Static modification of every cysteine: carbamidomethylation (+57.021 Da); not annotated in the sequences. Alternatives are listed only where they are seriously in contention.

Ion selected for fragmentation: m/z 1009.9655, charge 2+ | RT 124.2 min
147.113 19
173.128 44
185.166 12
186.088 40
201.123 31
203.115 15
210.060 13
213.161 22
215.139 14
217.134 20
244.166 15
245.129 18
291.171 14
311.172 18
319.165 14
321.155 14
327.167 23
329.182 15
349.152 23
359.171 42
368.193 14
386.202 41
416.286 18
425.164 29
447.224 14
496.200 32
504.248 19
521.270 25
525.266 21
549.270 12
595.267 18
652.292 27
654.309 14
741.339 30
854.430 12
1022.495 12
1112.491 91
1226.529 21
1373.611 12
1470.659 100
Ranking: none found
Precursor neutral mass: 2017.916 Da

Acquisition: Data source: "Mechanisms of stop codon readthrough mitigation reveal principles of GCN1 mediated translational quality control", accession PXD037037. Species in the dataset: Caenorhabditis elegans and Homo sapiens. Enzyme used for proteolysis: trypsin. Acquired on Q Exactive HF with HCD.